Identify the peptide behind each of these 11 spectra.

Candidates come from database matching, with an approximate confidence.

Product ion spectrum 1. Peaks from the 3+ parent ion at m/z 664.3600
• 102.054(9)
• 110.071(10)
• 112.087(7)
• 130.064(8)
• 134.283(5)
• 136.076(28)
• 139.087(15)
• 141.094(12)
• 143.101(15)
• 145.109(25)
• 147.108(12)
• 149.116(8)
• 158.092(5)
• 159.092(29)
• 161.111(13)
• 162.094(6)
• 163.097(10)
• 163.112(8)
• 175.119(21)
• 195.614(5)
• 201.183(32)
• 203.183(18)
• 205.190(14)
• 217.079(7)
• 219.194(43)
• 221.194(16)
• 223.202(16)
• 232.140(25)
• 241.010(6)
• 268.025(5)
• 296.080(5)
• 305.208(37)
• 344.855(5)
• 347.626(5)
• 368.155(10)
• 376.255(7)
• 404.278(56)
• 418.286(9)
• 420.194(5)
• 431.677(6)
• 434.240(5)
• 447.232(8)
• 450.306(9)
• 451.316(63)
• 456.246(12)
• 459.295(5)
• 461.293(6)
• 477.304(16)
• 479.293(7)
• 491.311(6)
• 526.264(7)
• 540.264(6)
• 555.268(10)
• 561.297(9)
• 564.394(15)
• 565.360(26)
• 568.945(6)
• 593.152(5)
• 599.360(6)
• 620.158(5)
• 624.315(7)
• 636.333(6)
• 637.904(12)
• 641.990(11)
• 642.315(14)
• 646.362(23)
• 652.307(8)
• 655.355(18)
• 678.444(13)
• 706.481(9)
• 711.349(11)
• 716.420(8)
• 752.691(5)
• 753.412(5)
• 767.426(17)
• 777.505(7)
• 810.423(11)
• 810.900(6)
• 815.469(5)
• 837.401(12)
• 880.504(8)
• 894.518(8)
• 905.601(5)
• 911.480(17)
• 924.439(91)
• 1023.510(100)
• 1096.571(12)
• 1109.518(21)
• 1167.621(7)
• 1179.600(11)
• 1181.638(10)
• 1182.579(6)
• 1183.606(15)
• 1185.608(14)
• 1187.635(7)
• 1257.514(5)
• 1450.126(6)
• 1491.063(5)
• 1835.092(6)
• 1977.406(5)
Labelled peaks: 451.316 [y1]; 565.360 [y2]; 678.444 [y3]; 894.518 [y5]; 1181.638 [y7]; 376.255 [b1]; 477.304 [b2]; 810.423 [b5]; 911.480 [b6]; 459.295 [b2-H2O]; 102.054 [imm. E]; 159.092 [imm. W]
Best hit: (+304.21)-ATM(+15.99)SVTWSELNK(+304.21)
Estimated probability: 0.90

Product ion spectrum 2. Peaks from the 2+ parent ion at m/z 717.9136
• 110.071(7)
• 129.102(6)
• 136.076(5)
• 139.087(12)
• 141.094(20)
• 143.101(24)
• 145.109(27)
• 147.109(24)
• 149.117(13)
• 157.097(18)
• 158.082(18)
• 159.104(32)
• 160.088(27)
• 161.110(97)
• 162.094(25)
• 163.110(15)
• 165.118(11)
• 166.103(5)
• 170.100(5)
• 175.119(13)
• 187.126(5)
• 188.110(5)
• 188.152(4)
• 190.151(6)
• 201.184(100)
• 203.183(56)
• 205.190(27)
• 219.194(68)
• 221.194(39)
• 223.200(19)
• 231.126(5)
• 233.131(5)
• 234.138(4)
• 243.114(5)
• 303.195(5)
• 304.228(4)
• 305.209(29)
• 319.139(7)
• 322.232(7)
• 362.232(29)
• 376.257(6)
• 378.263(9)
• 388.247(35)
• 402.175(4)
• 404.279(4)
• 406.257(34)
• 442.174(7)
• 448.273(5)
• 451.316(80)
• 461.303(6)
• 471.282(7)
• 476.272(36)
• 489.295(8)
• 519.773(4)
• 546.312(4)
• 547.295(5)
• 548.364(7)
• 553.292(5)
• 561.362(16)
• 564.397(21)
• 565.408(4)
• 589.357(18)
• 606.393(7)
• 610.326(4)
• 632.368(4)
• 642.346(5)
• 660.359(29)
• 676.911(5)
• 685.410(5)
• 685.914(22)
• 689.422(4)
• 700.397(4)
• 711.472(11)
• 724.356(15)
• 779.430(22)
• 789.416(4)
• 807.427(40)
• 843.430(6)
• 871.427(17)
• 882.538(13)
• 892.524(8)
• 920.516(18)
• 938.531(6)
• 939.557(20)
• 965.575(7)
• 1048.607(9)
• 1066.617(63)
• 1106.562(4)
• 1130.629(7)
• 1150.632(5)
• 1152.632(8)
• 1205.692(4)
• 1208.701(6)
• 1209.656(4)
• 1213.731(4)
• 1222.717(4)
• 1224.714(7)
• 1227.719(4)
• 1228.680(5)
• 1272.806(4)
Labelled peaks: 451.316 [y1]; 564.397 [y2]; 711.472 [y3]; 882.538 [y5]; 406.257 [b1]; 553.292 [b2]; 610.326 [b3]; 724.356 [b4]; 871.427 [b5]; 489.295 [b2-CH4SO]; 546.312 [b3-CH4SO]; 660.359 [b4-CH4SO]; 807.427 [b5-CH4SO]; 920.516 [b6-CH4SO]; 378.263 [a1]; 843.430 [a5]; 685.914 [precursor-CH4SO²⁺]; 305.209 [cleaved tag]
Best hit: (+304.21)-TM(+15.99)GNFIK(+304.21)
Estimated probability: 0.90

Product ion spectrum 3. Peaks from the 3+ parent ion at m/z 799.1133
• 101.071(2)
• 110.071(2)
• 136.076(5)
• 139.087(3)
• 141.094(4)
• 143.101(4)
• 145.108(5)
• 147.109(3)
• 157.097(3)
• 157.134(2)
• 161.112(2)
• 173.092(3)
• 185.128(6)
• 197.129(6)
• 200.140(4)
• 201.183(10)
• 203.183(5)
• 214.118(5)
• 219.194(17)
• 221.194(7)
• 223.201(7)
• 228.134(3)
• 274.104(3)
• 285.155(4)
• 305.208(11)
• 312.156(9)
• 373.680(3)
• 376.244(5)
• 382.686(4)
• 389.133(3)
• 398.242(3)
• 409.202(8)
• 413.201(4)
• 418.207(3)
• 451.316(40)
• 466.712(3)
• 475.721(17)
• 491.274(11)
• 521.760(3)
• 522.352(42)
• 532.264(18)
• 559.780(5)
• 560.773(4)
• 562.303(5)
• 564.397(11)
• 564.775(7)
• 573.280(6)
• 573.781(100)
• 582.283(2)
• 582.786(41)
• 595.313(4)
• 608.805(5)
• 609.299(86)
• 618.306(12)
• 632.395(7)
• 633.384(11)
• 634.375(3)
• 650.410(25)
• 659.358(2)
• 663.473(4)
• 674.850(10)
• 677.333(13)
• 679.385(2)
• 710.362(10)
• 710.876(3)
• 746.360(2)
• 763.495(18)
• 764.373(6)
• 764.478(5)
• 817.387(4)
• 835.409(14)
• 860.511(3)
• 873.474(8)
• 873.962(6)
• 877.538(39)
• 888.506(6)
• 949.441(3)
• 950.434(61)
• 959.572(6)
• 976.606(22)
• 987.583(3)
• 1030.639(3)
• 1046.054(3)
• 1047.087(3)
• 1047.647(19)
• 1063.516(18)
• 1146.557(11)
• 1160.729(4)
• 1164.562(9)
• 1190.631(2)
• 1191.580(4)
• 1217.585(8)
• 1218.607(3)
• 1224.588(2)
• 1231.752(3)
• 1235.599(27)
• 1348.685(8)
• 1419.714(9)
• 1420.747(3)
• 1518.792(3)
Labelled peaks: 451.316 [y1]; 522.352 [y2]; 650.410 [y3]; 763.495 [y4]; 877.538 [y5]; 976.606 [y6]; 1047.647 [y7]; 1160.729 [y8]; 1231.752 [y9]; 376.244 [b1]; 491.274 [b2]; 677.333 [b4]; 764.373 [b5]; 835.409 [b6]; 950.434 [b7]; 1063.516 [b8]; 1164.562 [b9]; 1235.599 [b10]; 1348.685 [b11]; 1419.714 [b12]; 1518.792 [b13]; 633.384 [y3-NH3]; 860.511 [y5-NH3]; 959.572 [y6-NH3]; 746.360 [b5-H2O]; 817.387 [b6-H2O]; 1146.557 [b9-H2O]; 1217.585 [b10-H2O]; 157.134 [int(AL-CO)]; 173.092 [int(TA)]; 185.128 [int(AL)]; 200.140 [int(NL-CO)]; 214.118 [int(VN)]; 228.134 [int(NL)]; 274.104 [int(ADS)]; 285.155 [int(AVN)]; 101.071 [imm. Q]
Best hit: (+304.21)-ADADSADLTALAVNLQAK(+304.21)
Estimated probability: 0.99

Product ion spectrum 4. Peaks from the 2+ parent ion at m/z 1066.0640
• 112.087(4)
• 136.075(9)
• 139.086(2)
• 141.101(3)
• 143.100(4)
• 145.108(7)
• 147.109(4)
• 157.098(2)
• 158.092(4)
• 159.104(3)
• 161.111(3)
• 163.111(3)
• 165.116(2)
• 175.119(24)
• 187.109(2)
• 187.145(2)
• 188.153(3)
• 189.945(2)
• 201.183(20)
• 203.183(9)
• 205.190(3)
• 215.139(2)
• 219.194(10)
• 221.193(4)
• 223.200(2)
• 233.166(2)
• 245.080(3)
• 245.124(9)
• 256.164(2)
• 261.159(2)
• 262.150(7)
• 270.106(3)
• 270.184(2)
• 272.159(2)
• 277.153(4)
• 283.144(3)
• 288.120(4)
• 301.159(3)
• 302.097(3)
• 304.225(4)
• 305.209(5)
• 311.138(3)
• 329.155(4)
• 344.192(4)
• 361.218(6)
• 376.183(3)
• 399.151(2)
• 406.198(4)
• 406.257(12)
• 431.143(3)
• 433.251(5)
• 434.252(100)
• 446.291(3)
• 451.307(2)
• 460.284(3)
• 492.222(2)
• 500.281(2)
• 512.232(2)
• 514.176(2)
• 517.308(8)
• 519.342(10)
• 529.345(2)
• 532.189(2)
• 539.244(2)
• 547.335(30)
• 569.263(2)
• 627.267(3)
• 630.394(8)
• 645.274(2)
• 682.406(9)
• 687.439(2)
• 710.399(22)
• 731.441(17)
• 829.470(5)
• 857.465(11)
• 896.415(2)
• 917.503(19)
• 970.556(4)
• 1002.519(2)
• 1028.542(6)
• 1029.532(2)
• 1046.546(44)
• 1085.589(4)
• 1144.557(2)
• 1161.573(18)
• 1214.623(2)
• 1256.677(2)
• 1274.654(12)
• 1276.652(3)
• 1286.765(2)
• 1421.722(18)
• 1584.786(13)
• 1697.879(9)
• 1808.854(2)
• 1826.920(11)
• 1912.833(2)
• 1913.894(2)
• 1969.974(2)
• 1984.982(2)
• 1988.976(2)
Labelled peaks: 175.119 [y1]; 262.150 [y2]; 361.218 [y3]; 460.284 [y4]; 517.308 [y5]; 630.394 [y6]; 731.441 [y7]; 917.503 [y9]; 1046.546 [y10]; 1161.573 [y11]; 1274.654 [y12]; 1421.722 [y13]; 1584.786 [y14]; 1697.879 [y15]; 434.252 [b1]; 547.335 [b2]; 710.399 [b3]; 857.465 [b4]; 970.556 [b5]; 1085.589 [b6]; 1214.623 [b7]; 158.092 [y1-NH3]; 245.124 [y2-NH3]; 344.192 [y3-NH3]; 500.281 [y5-NH3]; 1028.542 [y10-H2O]; 1029.532 [y10-NH3]; 1144.557 [y11-NH3]; 406.257 [a1]; 519.342 [a2]; 682.406 [a3]; 829.470 [a4]; 157.098 [int(GV)]; 187.109 [int(VS)]; 187.145 [int(TI-CO)]; 215.139 [int(TI)]; 233.166 [int(FI-CO)]; 256.164 [int(GVV)]; 261.159 [int(FI)]; 270.106 [int(GET-H2O)]; 272.159 [int(TIG)]; 277.153 [int(LY)]; 283.144 [int(YF-CO)]; 288.120 [int(GET)]; 302.097 [int(DEG)]; 311.138 [int(YF)]; 376.183 [int(FID)]; 431.143 [int(DEGE)]; 112.087 [imm. R-NH3]; 136.075 [imm. Y]
Best hit: (+304.21)-ELYFIDEGETIGVVSR
Estimated probability: 0.99

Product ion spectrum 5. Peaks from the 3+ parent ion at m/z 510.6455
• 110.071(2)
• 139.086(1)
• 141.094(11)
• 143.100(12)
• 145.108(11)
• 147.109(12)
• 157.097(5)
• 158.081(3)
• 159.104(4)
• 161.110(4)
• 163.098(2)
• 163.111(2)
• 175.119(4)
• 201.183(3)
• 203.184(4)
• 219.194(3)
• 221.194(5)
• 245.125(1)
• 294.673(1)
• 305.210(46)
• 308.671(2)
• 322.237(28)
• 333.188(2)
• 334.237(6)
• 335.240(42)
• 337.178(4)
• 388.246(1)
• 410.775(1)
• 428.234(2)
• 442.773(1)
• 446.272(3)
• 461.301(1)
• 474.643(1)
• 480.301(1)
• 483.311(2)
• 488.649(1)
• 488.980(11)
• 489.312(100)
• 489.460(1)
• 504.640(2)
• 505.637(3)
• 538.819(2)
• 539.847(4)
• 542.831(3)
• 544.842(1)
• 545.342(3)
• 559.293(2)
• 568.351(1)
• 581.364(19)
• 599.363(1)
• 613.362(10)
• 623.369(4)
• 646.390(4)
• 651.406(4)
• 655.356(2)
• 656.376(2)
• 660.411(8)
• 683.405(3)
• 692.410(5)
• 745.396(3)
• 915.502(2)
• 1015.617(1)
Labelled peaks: 175.119 [y1]; 333.188 [y3]; 446.272 [y4]; 545.342 [y5]; 646.390 [y6]; 539.847 [y7²⁺]; 442.773 [b2²⁺]; 542.831 [b4²⁺]; 245.125 [y2-NH3]; 489.312 [precursor-CH4SO³⁺]; 504.640 [precursor-H2O³⁺]; 305.210 [cleaved tag]
Best hit: (+304.21)-M(+15.99)K(+304.21)TVLASR
Estimated probability: 0.90

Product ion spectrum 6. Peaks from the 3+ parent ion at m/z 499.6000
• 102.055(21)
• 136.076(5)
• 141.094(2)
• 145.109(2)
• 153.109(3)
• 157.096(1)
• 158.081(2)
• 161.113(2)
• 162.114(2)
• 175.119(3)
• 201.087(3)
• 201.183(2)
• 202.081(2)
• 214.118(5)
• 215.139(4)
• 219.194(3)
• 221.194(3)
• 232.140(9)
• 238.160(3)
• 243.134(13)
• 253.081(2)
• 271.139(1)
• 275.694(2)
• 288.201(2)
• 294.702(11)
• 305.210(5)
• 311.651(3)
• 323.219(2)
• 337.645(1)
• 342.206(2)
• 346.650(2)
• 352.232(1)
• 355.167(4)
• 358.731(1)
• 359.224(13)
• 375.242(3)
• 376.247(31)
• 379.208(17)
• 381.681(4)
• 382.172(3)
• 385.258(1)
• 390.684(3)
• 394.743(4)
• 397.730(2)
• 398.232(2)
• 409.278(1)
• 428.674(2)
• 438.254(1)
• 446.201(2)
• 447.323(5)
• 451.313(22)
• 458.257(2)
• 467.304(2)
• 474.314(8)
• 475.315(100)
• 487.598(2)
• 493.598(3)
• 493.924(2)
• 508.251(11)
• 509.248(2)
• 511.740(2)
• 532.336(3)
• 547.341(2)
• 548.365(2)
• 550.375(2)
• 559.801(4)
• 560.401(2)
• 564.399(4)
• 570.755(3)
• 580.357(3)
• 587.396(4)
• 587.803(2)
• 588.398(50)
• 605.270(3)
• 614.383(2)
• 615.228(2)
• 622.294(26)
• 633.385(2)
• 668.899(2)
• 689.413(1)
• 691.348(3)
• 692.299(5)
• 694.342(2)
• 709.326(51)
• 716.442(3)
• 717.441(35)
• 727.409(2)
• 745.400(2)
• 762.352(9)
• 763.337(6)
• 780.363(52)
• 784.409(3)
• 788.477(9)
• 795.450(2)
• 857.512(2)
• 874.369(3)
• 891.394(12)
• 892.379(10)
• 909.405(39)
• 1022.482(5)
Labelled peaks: 175.119 [y1]; 232.140 [y2]; 379.208 [y3]; 508.251 [y4]; 622.294 [y5]; 311.651 [y5²⁺]; 709.326 [y6]; 355.167 [y6²⁺]; 780.363 [y7]; 390.684 [y7²⁺]; 909.405 [y8]; 1022.482 [y9]; 511.740 [y9²⁺]; 376.247 [b1]; 475.315 [b2]; 588.398 [b3]; 717.441 [b4]; 788.477 [b5]; 605.270 [y5-NH3]; 692.299 [y6-NH3]; 346.650 [y6-NH3²⁺]; 762.352 [y7-H2O]; 763.337 [y7-NH3]; 381.681 [y7-H2O²⁺]; 382.172 [y7-NH3²⁺]; 891.394 [y8-H2O]; 892.379 [y8-NH3]; 446.201 [y8-H2O²⁺]; 857.512 [b6-H2O]; 447.323 [a2]; 560.401 [a3]; 493.598 [precursor-H2O³⁺]; 493.924 [precursor-NH3³⁺]; 201.087 [int(EA)]; 202.081 [int(SN)]; 215.139 [int(LE-CO)]; 243.134 [int(LE)]; 102.055 [imm. E]; 305.210 [cleaved tag]
Best hit: (+304.21)-AVLEASNEFGR
Estimated probability: 0.90

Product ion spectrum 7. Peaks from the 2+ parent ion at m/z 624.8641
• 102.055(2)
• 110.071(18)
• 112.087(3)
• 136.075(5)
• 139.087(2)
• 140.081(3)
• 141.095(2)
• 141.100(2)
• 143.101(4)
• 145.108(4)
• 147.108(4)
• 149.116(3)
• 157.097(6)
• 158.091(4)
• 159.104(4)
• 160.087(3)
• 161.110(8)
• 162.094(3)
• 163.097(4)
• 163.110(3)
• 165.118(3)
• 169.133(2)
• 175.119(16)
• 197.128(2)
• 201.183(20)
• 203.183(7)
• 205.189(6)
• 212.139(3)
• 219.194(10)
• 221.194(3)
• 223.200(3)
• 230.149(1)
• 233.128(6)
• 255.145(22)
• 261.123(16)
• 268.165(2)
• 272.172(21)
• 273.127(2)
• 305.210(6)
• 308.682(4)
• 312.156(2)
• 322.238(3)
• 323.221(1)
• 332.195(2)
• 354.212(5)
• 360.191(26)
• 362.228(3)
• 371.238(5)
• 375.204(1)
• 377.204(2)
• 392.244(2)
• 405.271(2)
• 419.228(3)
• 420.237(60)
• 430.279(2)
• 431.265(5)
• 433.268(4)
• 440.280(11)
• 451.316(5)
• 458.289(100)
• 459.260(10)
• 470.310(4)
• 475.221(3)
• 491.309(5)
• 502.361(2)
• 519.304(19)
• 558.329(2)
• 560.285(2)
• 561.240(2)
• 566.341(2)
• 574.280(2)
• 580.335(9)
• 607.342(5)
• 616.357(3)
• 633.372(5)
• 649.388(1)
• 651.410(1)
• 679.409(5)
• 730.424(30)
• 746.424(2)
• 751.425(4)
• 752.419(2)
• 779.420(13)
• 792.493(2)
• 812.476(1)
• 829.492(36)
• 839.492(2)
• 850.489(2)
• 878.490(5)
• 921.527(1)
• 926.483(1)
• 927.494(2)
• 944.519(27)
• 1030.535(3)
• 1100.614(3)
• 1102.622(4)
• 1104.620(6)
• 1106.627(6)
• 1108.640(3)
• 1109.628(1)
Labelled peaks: 175.119 [y1]; 272.172 [y2]; 371.238 [y3]; 470.310 [y4]; 633.372 [y5]; 730.424 [y6]; 829.492 [y7]; 420.237 [b1]; 519.304 [b2]; 616.357 [b3]; 779.420 [b4]; 878.490 [b5]; 158.091 [y1-NH3]; 255.145 [y2-NH3]; 354.212 [y3-NH3]; 308.682 [y5-NH3²⁺]; 812.476 [y7-NH3]; 392.244 [a1]; 491.309 [a2]; 751.425 [a4]; 360.191 [int(VPY)]; 459.260 [int(VPYV)]; 112.087 [imm. R-NH3]; 136.075 [imm. Y]; 305.210 [cleaved tag]
Best hit: (+304.21)-DVPYVVPR
Estimated probability: 0.99

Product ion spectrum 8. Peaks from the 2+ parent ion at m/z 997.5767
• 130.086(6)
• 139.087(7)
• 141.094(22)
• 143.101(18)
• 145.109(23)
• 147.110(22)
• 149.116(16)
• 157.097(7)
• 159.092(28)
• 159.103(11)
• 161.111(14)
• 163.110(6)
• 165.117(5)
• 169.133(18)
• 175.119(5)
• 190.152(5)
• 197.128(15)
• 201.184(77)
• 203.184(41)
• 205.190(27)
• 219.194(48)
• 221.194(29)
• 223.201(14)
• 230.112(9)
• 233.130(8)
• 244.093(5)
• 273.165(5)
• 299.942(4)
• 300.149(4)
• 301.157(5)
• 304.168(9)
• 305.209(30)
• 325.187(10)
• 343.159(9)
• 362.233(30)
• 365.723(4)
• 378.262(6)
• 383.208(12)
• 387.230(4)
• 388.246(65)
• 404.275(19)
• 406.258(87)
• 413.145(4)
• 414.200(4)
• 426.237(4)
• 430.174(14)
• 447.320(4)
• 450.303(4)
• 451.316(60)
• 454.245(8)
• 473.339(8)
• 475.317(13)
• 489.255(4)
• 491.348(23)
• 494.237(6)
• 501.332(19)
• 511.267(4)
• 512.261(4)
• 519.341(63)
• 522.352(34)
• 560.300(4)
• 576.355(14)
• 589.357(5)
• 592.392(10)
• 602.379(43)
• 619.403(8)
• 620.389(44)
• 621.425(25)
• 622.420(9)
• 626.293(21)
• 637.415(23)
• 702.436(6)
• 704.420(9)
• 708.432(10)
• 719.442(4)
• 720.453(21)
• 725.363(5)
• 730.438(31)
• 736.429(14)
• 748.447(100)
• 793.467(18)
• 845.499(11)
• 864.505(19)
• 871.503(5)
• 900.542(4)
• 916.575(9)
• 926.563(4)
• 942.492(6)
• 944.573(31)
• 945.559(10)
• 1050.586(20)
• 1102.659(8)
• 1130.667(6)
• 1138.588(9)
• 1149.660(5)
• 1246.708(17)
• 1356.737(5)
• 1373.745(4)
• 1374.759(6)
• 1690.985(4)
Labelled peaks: 451.316 [y1]; 522.352 [y2]; 621.425 [y3]; 793.467 [y5]; 864.505 [y6]; 1050.586 [y7]; 1149.660 [y8]; 1246.708 [y9]; 1374.759 [y10]; 406.258 [b1]; 519.341 [b2]; 620.389 [b3]; 748.447 [b4]; 845.499 [b5]; 944.573 [b6]; 1373.745 [b10]; 501.332 [b2-H2O]; 602.379 [b3-H2O]; 730.438 [b4-H2O]; 926.563 [b6-H2O]; 378.262 [a1]; 491.348 [a2]; 592.392 [a3]; 720.453 [a4]; 916.575 [a6]; 169.133 [int(PV-CO)]; 197.128 [int(PV)]; 230.112 [int(TQ)]; 244.093 [int(AGD)]; 325.187 [int(QPV)]; 343.159 [int(AGDV)]; 383.208 [int(PVW)]; 454.245 [int(PVWA)]; 511.267 [int(QPVW)]; 626.293 [int(PVWAGD)]; 159.092 [imm. W]; 305.209 [cleaved tag]
Best hit: (+304.21)-TLTQPVWAGDVAK(+304.21)
Estimated probability: 0.99

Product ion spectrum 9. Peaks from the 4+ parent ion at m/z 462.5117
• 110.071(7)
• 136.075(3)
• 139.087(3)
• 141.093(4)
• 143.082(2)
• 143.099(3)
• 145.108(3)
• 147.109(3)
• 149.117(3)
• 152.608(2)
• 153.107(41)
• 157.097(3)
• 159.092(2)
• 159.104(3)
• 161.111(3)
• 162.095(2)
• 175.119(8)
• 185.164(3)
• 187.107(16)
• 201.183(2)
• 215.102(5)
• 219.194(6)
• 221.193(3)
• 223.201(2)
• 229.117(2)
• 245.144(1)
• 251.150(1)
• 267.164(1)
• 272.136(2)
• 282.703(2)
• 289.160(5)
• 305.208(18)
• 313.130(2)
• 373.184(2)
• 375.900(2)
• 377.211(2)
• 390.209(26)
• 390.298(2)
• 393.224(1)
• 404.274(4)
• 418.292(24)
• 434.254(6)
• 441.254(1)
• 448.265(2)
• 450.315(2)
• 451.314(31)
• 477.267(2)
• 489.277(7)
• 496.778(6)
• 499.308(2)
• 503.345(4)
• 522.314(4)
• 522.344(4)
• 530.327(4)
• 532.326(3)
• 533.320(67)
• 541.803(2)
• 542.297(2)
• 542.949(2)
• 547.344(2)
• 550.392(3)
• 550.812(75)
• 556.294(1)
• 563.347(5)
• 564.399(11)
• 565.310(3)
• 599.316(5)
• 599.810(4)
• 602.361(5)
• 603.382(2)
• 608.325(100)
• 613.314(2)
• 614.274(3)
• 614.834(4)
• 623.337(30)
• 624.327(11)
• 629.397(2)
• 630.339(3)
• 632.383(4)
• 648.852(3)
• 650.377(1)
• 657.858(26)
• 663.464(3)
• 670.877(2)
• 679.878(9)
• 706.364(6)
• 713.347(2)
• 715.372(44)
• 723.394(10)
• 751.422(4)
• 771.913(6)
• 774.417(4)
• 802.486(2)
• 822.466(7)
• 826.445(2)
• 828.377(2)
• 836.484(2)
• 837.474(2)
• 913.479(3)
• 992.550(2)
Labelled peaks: 175.119 [y1]; 289.160 [y2]; 390.209 [y3]; 489.277 [y4]; 245.144 [y4²⁺]; 602.361 [y5]; 774.417 [y7]; 550.812 [y10²⁺]; 608.325 [y11²⁺]; 657.858 [y12²⁺]; 715.372 [y13²⁺]; 418.292 [b1]; 533.320 [b2]; 632.383 [b3]; 623.337 [b9²⁺]; 679.878 [b10²⁺]; 272.136 [y2-NH3]; 373.184 [y3-NH3]; 913.479 [y8-NH3]; 541.803 [y10-H2O²⁺]; 542.297 [y10-NH3²⁺]; 599.316 [y11-H2O²⁺]; 599.810 [y11-NH3²⁺]; 648.852 [y12-H2O²⁺]; 706.364 [y13-H2O²⁺]; 614.834 [b9-NH3²⁺]; 670.877 [b10-H2O²⁺]; 390.298 [a1]; 187.107 [int(DV-CO)]; 215.102 [int(DV)]; 229.117 [int(DI)]
Best hit: (+304.21)-LDVDGLRGDIVTNR
Estimated probability: 0.99

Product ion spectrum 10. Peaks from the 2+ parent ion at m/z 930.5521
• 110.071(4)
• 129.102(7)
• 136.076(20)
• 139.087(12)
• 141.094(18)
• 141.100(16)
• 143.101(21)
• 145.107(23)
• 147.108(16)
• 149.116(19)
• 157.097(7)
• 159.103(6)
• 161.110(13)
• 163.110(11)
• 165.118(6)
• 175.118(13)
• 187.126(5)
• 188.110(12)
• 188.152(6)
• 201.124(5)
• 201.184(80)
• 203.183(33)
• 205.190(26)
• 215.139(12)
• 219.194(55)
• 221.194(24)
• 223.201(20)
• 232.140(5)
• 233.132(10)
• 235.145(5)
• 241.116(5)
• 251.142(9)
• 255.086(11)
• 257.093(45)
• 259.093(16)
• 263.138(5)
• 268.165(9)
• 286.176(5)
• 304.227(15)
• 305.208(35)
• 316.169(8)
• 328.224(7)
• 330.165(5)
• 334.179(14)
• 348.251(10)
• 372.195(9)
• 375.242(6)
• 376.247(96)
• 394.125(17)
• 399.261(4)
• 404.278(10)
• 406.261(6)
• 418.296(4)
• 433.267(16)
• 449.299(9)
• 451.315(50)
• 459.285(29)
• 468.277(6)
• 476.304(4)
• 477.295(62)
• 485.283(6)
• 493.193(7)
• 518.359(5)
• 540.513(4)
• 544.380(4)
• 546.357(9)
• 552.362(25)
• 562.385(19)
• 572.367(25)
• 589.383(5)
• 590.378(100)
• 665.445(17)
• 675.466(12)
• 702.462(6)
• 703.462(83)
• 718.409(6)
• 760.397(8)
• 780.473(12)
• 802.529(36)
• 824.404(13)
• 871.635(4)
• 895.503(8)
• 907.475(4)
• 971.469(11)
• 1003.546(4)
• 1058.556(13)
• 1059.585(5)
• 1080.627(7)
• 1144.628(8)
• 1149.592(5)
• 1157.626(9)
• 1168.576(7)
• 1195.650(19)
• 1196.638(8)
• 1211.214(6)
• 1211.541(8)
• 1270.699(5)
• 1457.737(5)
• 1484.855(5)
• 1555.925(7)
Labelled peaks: 451.315 [y1]; 552.362 [y2]; 665.445 [y3]; 780.473 [y4]; 895.503 [y5]; 1058.556 [y6]; 1157.626 [y7]; 1484.855 [y10]; 376.247 [b1]; 477.295 [b2]; 590.378 [b3]; 703.462 [b4]; 802.529 [b5]; 1080.627 [b7]; 1195.650 [b8]; 459.285 [b2-H2O]; 572.367 [b3-H2O]; 348.251 [a1]; 449.299 [a2]; 562.385 [a3]; 675.466 [a4]; 215.139 [int(TL)]; 235.145 [int(VY-CO)]; 263.138 [int(VY)]; 328.224 [int(TLI)]; 330.165 [int(DLT)]; 394.125 [int(YDD)]; 493.193 [int(VYDD)]; 136.076 [imm. Y]; 305.208 [cleaved tag]
Best hit: (+304.21)-ATLIVYDDLTK(+304.21)
Estimated probability: 0.99

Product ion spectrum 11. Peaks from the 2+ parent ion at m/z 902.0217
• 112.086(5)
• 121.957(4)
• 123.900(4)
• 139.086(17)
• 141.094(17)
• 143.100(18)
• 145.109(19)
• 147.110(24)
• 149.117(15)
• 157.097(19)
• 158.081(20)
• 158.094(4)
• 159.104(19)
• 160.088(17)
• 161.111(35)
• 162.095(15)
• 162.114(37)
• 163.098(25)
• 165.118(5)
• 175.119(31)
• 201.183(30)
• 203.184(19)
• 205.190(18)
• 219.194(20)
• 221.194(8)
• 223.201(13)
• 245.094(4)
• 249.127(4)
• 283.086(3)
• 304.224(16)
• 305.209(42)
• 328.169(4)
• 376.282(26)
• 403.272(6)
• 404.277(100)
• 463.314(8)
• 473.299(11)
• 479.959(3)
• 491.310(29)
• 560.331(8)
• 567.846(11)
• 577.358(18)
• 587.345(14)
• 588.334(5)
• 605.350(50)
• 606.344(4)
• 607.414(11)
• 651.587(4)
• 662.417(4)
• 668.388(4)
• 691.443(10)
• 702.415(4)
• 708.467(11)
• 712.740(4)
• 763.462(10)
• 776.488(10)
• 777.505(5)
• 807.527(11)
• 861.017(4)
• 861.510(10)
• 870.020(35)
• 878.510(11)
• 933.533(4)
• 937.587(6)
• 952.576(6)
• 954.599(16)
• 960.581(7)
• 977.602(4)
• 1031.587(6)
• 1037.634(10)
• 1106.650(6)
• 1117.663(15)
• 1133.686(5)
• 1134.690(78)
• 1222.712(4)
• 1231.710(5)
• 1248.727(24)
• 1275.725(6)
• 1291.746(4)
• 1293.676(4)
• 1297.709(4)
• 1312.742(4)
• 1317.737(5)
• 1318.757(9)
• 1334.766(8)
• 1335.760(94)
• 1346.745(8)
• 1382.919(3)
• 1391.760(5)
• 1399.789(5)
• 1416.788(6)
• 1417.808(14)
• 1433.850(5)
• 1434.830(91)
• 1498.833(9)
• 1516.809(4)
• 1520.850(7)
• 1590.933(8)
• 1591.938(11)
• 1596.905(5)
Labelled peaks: 175.119 [y1]; 607.414 [y2]; 708.467 [y3]; 807.527 [y4]; 954.599 [y5]; 1312.742 [y8]; 1399.789 [y9]; 404.277 [b1]; 491.310 [b2]; 605.350 [b3]; 702.415 [b4]; 158.094 [y1-NH3]; 691.443 [y3-NH3]; 937.587 [y5-NH3]; 1037.634 [y6-CH4SO]; 1134.690 [y7-CH4SO]; 1248.727 [y8-CH4SO]; 1335.760 [y9-CH4SO]; 473.299 [b2-H2O]; 587.345 [b3-H2O]; 588.334 [b3-NH3]; 376.282 [a1]; 463.314 [a2]; 577.358 [a3]; 870.020 [precursor-CH4SO²⁺]; 112.086 [imm. R-NH3]; 305.209 [cleaved tag]
Best hit: (+304.21)-VSNPM(+15.99)FVTK(+304.21)R
Estimated probability: 0.99

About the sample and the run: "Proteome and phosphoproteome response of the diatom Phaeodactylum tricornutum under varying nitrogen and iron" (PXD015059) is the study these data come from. The sample originates from Phaeodactylum tricornutum. The diatom Phaeodactylum tricornutum was grown under varying iron levels over a diel cycle, or under short-term nitrogen changes with different nitrogen sources. The proteome and phosphoproteome were profiled with iTRAQ labelling to find phosphorylation changes tied to nutrient status. enzyme=trypsin. Instrument = LTQ Orbitrap Velos.